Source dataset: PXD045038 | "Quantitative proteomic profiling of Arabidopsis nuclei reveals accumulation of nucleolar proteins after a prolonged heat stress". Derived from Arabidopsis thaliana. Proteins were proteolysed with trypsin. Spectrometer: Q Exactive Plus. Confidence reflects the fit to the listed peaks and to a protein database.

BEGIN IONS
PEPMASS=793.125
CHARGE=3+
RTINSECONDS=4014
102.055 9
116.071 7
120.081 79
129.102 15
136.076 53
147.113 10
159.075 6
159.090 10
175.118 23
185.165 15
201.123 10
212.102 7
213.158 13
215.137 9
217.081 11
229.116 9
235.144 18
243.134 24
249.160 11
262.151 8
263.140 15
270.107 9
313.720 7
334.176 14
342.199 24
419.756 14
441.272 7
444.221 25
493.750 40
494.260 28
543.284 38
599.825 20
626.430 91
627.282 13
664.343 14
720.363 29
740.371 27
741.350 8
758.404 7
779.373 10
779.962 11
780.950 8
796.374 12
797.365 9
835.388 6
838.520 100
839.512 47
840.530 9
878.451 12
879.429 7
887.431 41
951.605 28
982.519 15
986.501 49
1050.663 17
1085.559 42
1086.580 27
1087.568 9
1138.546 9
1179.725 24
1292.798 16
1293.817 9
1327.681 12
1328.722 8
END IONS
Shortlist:
1) RGGSPGDLFVVIEVIPDPILKR, probability 99%
PTMs: none
Monoisotopic mass: 2376.3529 Da
Share of listed intensity explained: 69%
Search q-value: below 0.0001
Observed mass: 2376.353 Da
Residues whose order the peaks leave open: R1-G3, S4-D7, P16-D17, P18-K21
Ions assigned: 838.520 y(7), 626.430 y(5), 120.081 immonium F, 136.076 b(3)²⁺, 986.501 b(10), 1085.559 b(11), 887.431 b(9), 493.750 b(10)²⁺, 543.284 b(11)²⁺, 951.605 y(8), 740.371 b(8), 444.221 b(9)²⁺, 243.134 internal IE, 342.199 internal VIE, 1179.725 y(10), 175.118 y(1), 599.825 b(12)²⁺, 1050.663 y(9), 1292.798 y(11), 185.165 internal VI-CO, 664.343 b(13)²⁺, 419.756 y(7)²⁺, 213.158 internal VI, 627.282 b(7), 1327.681 b(13), 201.123 internal DL-CO, 270.107 internal PGD, 229.116 internal DL, 102.055 immonium E, 215.137 internal IE-CO, 441.272 internal VVIE, 313.720 y(5)²⁺